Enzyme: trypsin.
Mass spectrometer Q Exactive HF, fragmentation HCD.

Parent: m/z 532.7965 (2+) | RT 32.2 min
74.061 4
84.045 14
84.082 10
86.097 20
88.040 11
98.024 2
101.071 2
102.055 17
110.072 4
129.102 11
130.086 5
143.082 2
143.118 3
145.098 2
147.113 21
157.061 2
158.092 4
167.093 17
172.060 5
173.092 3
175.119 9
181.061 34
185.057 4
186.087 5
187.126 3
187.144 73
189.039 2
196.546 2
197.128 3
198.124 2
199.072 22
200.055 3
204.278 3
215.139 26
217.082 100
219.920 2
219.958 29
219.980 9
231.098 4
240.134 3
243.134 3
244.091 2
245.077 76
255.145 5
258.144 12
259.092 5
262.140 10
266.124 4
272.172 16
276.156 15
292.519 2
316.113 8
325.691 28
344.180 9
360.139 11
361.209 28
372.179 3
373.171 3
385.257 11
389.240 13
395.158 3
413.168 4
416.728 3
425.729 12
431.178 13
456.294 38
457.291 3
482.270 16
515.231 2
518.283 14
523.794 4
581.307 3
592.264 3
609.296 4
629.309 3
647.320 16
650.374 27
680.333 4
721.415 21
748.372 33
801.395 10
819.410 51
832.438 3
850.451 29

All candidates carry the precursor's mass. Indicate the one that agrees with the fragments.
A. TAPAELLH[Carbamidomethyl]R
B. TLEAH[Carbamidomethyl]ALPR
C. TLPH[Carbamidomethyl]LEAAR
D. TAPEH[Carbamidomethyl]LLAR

Choose B, TLEAH[Carbamidomethyl]ALPR. Tally of matched b and y ions: 3 for A, 15 for B, 5 for C and 3 for D.

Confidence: probable
Identified fragments: 175.119 [y1], 272.172 [y2], 385.257 [y3], 456.294 [y4], 650.374 [y5], 325.691 [y5^2], 721.415 [y6], 361.209 [y6^2], 850.451 [y7], 425.729 [y7^2], 482.270 [y8^2], 215.139 [b2], 344.180 [b3], 609.296 [b5], 680.333 [b6], 158.092 [y1-17], 255.145 [y2-17], 832.438 [y7-18], 416.728 [y7-18^2], 197.128 [b2-18], 74.061 [a1], 187.144 [a2], 581.307 [a5], 523.794 [p-18^2], 84.045 [imm. E-18], 86.097 [imm. L/I], 102.055 [imm. E], 110.072 [imm. H]